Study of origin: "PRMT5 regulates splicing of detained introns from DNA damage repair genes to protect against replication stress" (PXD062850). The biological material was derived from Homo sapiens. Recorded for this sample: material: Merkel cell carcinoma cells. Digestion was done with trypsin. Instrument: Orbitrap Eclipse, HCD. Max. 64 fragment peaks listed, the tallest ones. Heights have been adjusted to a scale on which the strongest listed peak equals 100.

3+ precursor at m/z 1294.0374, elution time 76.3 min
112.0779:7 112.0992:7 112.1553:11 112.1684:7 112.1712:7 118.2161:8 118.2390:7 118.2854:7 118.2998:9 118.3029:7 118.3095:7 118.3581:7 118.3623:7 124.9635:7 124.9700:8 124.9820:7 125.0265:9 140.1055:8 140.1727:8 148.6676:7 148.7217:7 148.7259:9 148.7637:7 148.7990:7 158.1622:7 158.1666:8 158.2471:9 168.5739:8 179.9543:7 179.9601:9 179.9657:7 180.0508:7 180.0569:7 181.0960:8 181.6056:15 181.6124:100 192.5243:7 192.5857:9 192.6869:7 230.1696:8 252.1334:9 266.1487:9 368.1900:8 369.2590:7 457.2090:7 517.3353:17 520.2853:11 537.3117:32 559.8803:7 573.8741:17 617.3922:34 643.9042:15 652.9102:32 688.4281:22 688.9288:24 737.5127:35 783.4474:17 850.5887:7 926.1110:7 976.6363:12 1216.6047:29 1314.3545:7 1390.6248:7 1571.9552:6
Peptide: [+304.2071]-K[+304.2071]PAAGLSAAPVPTAPAAGAPLMDFGNDFVPPAPR
Reliability: 0.90
Other possibilities: none
Chemical formula: C165[13C]14H281N41[15N]4O48S
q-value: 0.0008
From protein: Reticulon-4 (RTN4, Q9NQC3)
Measured neutral mass: 3879.090 Da
Residues the ladder does not order: P2-A4, P10-V11, P12-D23, F24-D27, F28-V29, P30-R34
Peak identities: internal-PPA at 266.1487, internal-PAAGA at 368.1900, b1++ at 369.2590, internal-PLMD at 457.2090, b5++ at 517.3353, y5-NH3 at 520.2853, y5 at 537.3117, b6++ at 573.8741, b7++ at 617.3922, b8-H2O++ at 643.9042, b8++ at 652.9102, b9++ at 688.4281, b9++ 13C at 688.9288, b1 at 737.5127, y7 at 783.4474, b4 at 976.6363, y11 at 1216.6047, b11 at 1571.9552